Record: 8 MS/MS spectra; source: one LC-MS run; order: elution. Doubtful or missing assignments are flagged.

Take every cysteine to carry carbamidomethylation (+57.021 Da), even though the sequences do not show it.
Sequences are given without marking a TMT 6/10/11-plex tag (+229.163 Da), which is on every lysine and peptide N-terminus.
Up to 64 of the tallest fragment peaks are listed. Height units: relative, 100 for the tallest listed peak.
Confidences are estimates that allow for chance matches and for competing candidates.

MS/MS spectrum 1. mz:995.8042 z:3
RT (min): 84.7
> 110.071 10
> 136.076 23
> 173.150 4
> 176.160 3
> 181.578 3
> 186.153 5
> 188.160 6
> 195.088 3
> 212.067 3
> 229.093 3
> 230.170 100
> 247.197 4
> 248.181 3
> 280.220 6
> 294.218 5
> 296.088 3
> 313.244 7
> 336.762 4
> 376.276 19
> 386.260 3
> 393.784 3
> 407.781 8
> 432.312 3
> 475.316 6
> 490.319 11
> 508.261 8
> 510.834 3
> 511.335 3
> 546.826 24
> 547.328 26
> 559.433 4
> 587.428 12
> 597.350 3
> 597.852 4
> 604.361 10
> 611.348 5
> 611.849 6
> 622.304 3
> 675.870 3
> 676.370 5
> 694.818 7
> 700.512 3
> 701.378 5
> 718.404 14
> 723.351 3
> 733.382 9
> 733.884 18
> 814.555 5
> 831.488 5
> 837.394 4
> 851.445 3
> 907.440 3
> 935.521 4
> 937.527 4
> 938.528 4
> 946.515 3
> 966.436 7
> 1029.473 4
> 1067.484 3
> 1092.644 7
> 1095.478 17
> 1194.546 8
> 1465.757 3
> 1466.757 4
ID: KLNYDEEDY(ph)SDEDINNNK, 50% or KLNYDEEDYS(ph)DEDINNNK, 50%
Same sequence; the site is what is uncertain.
Protein match: U3 small nucleolar RNA-interacting protein 2, putative (PF3D7_1226700, Q8I5F1)
Measured neutral mass: 2984.391 Da
Marked peaks for the first candidate: cleaved tag 230.170, b5 2+ M+1 547.328, b5 2+ 546.826, imm. Y 136.076, y1 376.276, y4 718.404, b1 587.428, y2 490.319, y3 604.361, b8 2+ 733.382, b3 2+ 407.781, b5 1092.644, b6 2+ M+1 611.849, b7 2+ M+1 676.370, b6 2+ 611.348, y5 831.488, b3 814.555, y4-NH3 701.378, b1 2+ 294.218, a1 559.433, b8 M+1 1466.757, b7 2+ 675.870, b8 1465.757, y6 946.515, b2 700.512

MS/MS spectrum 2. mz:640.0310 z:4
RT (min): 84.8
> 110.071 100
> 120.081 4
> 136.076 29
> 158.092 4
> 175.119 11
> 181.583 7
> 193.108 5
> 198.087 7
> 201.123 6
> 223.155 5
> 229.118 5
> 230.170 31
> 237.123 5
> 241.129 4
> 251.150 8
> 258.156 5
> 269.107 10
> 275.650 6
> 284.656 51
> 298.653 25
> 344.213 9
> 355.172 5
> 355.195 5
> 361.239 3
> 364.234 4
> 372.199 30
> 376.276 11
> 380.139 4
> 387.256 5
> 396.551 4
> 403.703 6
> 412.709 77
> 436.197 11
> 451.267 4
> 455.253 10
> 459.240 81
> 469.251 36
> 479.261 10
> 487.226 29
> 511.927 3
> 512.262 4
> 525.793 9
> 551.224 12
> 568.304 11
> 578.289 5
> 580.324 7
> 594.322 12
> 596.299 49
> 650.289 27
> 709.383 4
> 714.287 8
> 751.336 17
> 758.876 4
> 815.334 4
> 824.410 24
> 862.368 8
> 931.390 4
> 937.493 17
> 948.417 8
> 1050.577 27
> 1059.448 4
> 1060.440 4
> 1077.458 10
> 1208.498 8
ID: NDHIDLLHMES(ph)QTYDNM(ox)R, 98%
Elemental formula: C100[13C]4H163N29[15N]O39PS2
Protein match: WD repeat-containing protein, putative (PF3D7_1228800, Q8I5D0)
Measured neutral mass: 2556.095 Da
Marked peaks: imm. H 110.071, b2 459.240, b5 2+ 412.709, b3 596.299, b6 2+ 469.251, cleaved tag 230.170, y3-CH4SO 372.199, imm. Y 136.076, y4-CH4SO 487.226, y5-CH4SO 650.289, b7 1050.577, b3 2+ 298.653, b5 824.410, y6-CH4SO 751.336, b6 937.493, y4 551.224, b8 2+ 594.322, y3 436.197, a3 568.304, y1 175.119, int HM 269.107, int HIDL 479.261, b1 344.213, b7 2+ 525.793, y5 714.287, int HI 251.150, int ID-CO 201.123, b5-H2O 2+ 403.703, int ID 229.118, y2-CH4SO 258.156, b4 2+ 355.195, int HI-CO 223.155, b3-H2O 578.289, y1-NH3 158.092, b4 709.383, y6 815.334, int LLH 364.234, b11-H3PO4 2+ 758.876, b8 3+ 396.551

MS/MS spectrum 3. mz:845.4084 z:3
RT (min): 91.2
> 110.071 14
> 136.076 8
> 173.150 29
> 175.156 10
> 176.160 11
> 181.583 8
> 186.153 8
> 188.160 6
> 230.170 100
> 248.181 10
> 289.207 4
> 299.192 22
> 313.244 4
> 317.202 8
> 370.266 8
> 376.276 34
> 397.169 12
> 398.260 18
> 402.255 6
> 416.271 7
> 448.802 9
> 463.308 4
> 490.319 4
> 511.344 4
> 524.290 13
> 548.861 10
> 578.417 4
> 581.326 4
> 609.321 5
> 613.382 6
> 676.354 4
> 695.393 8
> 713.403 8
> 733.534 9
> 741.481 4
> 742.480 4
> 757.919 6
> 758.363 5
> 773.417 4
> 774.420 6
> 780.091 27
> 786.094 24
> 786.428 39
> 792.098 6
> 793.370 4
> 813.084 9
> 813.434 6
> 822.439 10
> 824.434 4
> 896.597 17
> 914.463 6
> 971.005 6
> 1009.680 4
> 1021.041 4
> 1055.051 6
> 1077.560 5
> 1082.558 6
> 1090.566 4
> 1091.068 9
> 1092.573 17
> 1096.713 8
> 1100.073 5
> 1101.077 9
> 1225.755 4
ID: S(ph)VIS(ph)DECEESIYKK, 99%
Elemental formula: C95[13C]12H177N20[15N]3O40P2S
Protein match: GPN-loop GTPase 3 (PF3D7_1349800, Q8IDK1)
Measured neutral mass: 2533.203 Da
Marked peaks: cleaved tag 230.170, y1 376.276, b2-H3PO4 398.260, y3 896.597, b1 397.169, y5 2+ 548.861, y9 2+ 822.439, y3 2+ 448.802, y2 733.534, imm. Y 136.076, y5 1096.713, y12-H3PO4 2+ 971.005, y9-H2O 2+ 813.434, y6 2+ 613.382, y11-H3PO4 2+ 914.463, y8 2+ 757.919, b3 609.321, b5-H3PO4 793.370, y4 1009.680, b3-H3PO4 511.344, a3 581.326, y6 1225.755

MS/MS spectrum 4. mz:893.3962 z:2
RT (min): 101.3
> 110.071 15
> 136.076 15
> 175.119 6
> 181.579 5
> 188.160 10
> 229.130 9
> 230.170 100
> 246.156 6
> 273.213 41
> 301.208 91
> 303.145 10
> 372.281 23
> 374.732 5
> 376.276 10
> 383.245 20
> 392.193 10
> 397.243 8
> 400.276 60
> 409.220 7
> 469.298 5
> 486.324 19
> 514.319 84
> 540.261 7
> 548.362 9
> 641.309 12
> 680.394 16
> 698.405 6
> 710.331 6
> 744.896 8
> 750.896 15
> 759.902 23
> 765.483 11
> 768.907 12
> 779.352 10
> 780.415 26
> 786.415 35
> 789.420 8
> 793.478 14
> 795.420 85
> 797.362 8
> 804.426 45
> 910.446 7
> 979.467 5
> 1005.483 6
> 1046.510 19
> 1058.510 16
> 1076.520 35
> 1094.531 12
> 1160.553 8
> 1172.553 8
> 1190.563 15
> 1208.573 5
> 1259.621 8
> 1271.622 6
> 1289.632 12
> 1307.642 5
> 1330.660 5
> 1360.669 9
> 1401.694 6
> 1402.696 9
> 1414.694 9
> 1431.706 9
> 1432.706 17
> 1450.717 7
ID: AVNPS(ph)ISS(ph)TMYRA, 75% or AVNPS(ph)IS(ph)STMYRA, 15%
Same sequence; the site is what is uncertain.
Protein match: Early transcribed membrane protein 2 (PF3D7_0202500, O96128)
Measured neutral mass: 1784.778 Da
Marked peaks for the first candidate: cleaved tag 230.170, b1 301.208, b3 514.319, b2 400.276, a1 273.213, a2 372.281, a3 486.324, b5-H3PO4 680.394, imm. Y 136.076, b6-H3PO4 793.478, y5 641.309, y3-NH3 392.193, y2-NH3 229.130, y7-H3PO4 797.362, y4 540.261, y8-H3PO4 910.446, y3 409.220, y2 246.156, y6-H3PO4 710.331

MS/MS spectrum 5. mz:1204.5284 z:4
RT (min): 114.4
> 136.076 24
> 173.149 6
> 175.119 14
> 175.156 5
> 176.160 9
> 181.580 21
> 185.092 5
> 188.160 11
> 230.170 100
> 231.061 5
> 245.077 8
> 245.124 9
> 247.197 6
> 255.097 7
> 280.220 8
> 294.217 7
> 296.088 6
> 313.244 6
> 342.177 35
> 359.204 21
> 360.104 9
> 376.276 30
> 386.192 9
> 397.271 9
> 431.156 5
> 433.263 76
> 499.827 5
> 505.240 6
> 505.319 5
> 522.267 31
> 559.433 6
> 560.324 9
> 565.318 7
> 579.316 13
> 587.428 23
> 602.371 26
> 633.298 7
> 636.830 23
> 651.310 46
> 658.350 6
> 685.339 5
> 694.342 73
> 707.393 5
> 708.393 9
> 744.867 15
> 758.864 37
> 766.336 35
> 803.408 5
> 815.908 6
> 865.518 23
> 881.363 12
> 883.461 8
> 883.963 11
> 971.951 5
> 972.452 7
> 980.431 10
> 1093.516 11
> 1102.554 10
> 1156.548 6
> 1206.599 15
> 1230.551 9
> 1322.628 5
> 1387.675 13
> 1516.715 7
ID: KYDYEDDEIES(ph)DYDDEEDQDSKDIIVDDEYPSR, 90% or KYDYEDDEIESDY(ph)DDEEDQDSKDIIVDDEYPSR, 10%
Same sequence; the site is what is uncertain.
Elemental formula: C194[13C]12H304N42[15N]3O85P
Protein match: Transcription elongation factor SPT6, putative (PF3D7_1406200, Q8IM32)
Measured neutral mass: 4814.084 Da
Marked peaks for the first candidate: cleaved tag 230.170, b3 2+ 433.263, b7 2+ 694.342, y5 651.310, b8 2+ 758.864, y3-NH3 342.177, y6 766.336, y4 522.267, imm. Y 136.076, b6 2+ 636.830, b1 587.428, b3 865.518, y3 359.204, y10 1206.599, y1 175.119, b5 2+ 579.316, b7 1387.675, y7 881.363, y13 2+ M+1 883.963, y9 1093.516, y8 980.431, int DSK 560.324, y2-NH3 245.124, int EDD 360.104, int ED 245.077, y13 2+ 883.461, y5-H2O 633.298, b8 1516.715, b1 2+ 294.217, b12-H3PO4 2+ M+1 972.452, a1 559.433, y4-NH3 505.240, b7-H2O 2+ 685.339, int PS 185.092, b12-H3PO4 2+ 971.951, int DD 231.061

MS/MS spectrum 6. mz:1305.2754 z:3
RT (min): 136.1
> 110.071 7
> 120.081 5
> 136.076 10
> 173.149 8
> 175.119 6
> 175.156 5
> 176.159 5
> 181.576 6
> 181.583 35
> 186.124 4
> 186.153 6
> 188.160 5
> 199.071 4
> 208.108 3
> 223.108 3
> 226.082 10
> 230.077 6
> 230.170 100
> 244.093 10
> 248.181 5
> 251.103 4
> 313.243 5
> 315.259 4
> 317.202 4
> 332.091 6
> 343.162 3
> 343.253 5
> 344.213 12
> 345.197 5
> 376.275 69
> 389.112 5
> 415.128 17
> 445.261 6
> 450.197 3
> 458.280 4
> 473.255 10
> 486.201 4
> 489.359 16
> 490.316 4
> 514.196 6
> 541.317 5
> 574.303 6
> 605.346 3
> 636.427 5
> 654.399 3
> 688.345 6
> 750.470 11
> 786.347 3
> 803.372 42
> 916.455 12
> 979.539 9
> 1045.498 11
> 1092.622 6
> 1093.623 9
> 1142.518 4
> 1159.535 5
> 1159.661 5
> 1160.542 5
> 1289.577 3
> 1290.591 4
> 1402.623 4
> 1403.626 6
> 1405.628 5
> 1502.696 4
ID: NETNDLENENVVTSM(ox)DVS(ph)YENVLNDNFIK, 30% or NETNDLENENVVTS(ph)M(ox)DVSYENVLNDNFIK, 25% or NETNDLENENVVTSM(ox)DVSY(ph)ENVLNDNFIK, 25% or NETNDLENENVVT(ph)SM(ox)DVSYENVLNDNFIK, 15%
Same sequence; the site is what is uncertain.
Protein match: GRIP and coiled-coil domain-containing protein (PF3D7_0305200, O97237)
Measured neutral mass: 3912.804 Da
Marked peaks for the first candidate: cleaved tag 230.170, y1 376.275, b5 803.372, y2 489.359, b6 916.455, b1 344.213, y4 750.470, b7 1045.498, int EN 244.093, b2 473.255, int EN-H2O 226.082, imm. Y 136.076, y6 979.539, a2 445.261, b10 M+1 1403.626, b4 688.345, int ND 230.077, b3 574.303, y7 1092.622, b8 M+1 1160.542, imm. F 120.081, y3 636.427, b8 1159.535, b10 1402.623, b8-NH3 1142.518, int NDL 343.162, b5-NH3 786.347

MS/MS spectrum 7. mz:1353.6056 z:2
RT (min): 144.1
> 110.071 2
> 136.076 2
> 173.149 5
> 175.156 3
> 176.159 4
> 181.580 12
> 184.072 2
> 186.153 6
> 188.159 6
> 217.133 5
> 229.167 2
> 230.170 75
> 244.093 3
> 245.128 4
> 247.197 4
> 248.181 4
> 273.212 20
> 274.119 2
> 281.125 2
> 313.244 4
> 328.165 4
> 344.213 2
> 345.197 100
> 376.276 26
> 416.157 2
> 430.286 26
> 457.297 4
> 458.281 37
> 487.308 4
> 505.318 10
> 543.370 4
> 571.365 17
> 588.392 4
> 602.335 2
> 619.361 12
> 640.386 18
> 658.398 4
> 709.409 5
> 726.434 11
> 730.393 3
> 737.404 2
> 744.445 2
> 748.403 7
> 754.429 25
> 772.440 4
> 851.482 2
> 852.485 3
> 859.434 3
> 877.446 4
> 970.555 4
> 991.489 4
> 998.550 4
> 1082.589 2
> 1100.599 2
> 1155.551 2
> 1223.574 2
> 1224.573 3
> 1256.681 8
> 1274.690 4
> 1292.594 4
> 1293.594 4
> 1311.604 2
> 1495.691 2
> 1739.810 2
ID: DILSNPFT(ph)TSS(ph)YNEENEK, 30% or DILSNPFTT(ph)SS(ph)YNEENEK, 20% or DILSNPFTTS(ph)S(ph)YNEENEK, 15% or DILSNPFT(ph)TS(ph)SYNEENEK, 10%
Same sequence; the site is what is uncertain.
Measured neutral mass: 2705.197 Da
Marked peaks for the first candidate: b1 345.197, cleaved tag 230.170, b2 458.281, a2 430.286, y1 376.276, b5-H2O 754.429, b4-H2O 640.386, b3 571.365, y3 619.361, y2 505.318, y4 748.403, int PF-CO 217.133, y2-H2O 487.308, a3 543.370, b7-H2O 998.550, b5 772.440, y6 991.489, b4 658.398, y5 877.446, int PF 245.128, y4-H2O 730.393, int NE 244.093, y5-H2O 859.434, y8-H3PO4 M+1 1224.573, b6-H2O M+1 852.485, b6-H2O 851.482, y3-NH3 602.335, a5 744.445, y8-H3PO4 1223.574, imm. Y 136.076

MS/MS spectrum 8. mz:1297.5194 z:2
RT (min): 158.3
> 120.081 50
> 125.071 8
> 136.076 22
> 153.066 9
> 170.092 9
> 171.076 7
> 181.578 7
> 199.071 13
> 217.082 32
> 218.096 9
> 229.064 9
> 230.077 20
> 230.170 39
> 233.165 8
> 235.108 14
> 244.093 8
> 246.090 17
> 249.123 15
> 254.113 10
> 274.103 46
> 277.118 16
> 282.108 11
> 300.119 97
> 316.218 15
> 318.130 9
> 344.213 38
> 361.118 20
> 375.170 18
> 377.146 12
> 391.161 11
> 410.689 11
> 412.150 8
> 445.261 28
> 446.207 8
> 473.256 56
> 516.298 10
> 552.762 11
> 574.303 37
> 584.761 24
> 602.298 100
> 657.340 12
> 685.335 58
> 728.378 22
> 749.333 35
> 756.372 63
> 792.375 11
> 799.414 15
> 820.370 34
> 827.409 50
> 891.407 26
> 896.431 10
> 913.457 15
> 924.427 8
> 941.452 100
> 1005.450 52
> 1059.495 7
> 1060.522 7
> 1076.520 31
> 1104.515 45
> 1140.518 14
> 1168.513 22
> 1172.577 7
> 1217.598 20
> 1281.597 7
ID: NEEM(ox)AANYLFENMNDFTS(ph)E, 80% or NEEM(ox)AANYLFENMNDFT(ph)SE, 20%
Same sequence; the site is what is uncertain.
Protein match: UV excision repair protein RAD23 (PF3D7_1011700, Q8IJS8)
Measured neutral mass: 2593.024 Da
Marked peaks for the first candidate: b7-CH4SO 941.452, b3 602.298, b5-CH4SO 756.372, b4-CH4SO 685.335, b2 473.256, b7 1005.450, b6-CH4SO 827.409, imm. F 120.081, b8-CH4SO 1104.515, cleaved tag 230.170, b1 344.213, a3 574.303, b4 749.333, b5 820.370, y2-H3PO4 217.082, a2 445.261, b6 891.407, b8 1168.513, imm. Y 136.076, b9-CH4SO 1217.598, int MND 361.118, a1 316.218, a8 1140.518, int NDF 377.146, int FEN 391.161, a5 792.375, y3-H3PO4 318.130, b9 1281.597

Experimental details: This sample is of Plasmodium falciparum 3D7 origin. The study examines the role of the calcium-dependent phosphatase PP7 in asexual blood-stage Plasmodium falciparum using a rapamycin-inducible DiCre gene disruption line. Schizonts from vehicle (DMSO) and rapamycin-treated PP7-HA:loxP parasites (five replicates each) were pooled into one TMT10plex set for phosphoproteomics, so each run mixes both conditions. The sample: strain: 3D7 DiCre PP7-HA:loxP; material: schizonts (saponin-lysed parasite pellet); medium: RPMI 1640 with Albumax II in human erythrocytes; extract: SMOAC phosphopeptide enrichment, basic reversed-phase fractionation; tmt channels: vehicle (DMSO) vs rapamycin-induced PP7 disruption, 5 each; fraction: fraction 4. For digestion, trypsin was used. MS/MS on Orbitrap Eclipse, fragmentation by HCD.